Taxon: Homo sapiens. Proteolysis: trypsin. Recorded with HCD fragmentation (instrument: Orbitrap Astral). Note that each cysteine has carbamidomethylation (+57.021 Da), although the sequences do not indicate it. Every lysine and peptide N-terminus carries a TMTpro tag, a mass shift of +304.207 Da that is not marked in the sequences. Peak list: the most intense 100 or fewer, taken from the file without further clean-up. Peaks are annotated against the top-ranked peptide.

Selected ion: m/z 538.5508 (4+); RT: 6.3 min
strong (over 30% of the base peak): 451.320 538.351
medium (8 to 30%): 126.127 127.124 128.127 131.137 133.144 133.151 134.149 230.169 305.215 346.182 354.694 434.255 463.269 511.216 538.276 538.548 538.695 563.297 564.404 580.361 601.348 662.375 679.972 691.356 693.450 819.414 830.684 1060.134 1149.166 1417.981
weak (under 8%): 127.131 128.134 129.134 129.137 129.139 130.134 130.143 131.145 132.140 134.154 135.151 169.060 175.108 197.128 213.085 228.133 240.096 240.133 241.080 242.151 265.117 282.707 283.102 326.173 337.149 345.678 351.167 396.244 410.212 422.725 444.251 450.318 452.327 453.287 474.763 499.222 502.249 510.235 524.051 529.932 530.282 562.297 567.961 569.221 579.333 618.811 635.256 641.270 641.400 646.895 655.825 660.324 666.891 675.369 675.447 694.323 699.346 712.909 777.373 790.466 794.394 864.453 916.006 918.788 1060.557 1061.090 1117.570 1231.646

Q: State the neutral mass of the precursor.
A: The value is 2150.174 Da, the product of (m/z − 1.00728) and 4.

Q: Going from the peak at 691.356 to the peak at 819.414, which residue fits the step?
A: The gap is 128.058, which matches glutamine (Q), residue mass 128.059.

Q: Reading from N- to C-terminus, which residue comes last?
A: Lysine, symbol K.

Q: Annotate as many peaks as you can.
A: 126.127 tag reporter, 127.124 tag reporter, 127.131 tag reporter, 128.127 tag reporter, 128.134 tag reporter, 129.134 tag reporter, 129.137 tag reporter, 129.139 tag reporter, 130.134 tag reporter, 130.143 tag reporter, 131.137 tag reporter, 131.145 tag reporter, 132.140 tag reporter, 133.144 tag reporter, 133.151 tag reporter, 134.149 tag reporter, 134.154 tag reporter, 135.151 tag reporter, 282.707 y2²⁺, 305.215 whole tag, 434.255 b1, 451.320 y1, 452.327 y1 isotope, 538.548 prec⁴⁺, 563.297 b2, 564.404 y2, 601.348 y8-H2O²⁺, 666.891 y9²⁺, 675.447 y3-H2O, 691.356 b3, 693.450 y3, 790.466 y4-NH3, 819.414 b4, 1060.557 b6, 1117.570 b7

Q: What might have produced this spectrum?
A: EEQQLQGNINELK
Posterior probability: 99%